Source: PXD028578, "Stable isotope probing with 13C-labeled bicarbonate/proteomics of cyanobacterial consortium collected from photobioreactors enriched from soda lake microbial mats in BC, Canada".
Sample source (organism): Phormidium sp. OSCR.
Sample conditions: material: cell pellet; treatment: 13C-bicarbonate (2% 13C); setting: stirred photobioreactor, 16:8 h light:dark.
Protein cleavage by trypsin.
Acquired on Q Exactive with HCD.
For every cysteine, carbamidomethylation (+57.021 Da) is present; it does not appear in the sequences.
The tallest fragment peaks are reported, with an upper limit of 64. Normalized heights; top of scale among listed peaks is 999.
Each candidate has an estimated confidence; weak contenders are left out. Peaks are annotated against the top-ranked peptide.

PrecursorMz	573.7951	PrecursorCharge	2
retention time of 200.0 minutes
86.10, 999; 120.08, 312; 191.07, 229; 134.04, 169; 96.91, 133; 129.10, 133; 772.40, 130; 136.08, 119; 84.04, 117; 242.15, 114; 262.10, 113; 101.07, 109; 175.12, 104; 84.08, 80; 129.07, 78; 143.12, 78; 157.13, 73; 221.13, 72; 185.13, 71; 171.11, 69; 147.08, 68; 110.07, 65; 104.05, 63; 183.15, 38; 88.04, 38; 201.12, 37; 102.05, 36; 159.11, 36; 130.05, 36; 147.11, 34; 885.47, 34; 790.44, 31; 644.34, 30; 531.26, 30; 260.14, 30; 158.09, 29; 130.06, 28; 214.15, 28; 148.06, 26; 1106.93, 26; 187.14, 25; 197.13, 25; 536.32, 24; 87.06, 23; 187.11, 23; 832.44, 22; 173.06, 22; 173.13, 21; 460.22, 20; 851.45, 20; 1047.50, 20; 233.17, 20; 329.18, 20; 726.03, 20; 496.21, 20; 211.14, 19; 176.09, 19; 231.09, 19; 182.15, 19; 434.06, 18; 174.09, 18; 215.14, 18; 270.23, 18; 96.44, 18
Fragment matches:
  134.04 y1
  191.07 y2
  262.10 y3
  260.14 b2
  460.22 b4
  531.26 b5
  644.34 b6
  772.40 b7
  885.47 b8
  173.06 y2-H2O
  129.07 int. AG
  157.13 int. AL-CO
  185.13 int. AL
  214.15 int. LQ-CO
  242.15 int. LQ
  329.18 int. KEA
  84.04 imm E-H2O
  84.08 imm K-NH3
  86.10 imm L/I
  88.04 imm D
  101.07 imm Q
  102.05 imm E
  104.05 imm M
Interpretation: MKEAALQIAGD
P(correct): 99%
Modifications: none
Formula: C48H83N13O17S
Precursor error: +0.5 ppm
Neutral mass: 1145.576 Da
Cleavage: one end was not made by the enzyme
Order not fixed by the main ion series: M1-K2, E3-A4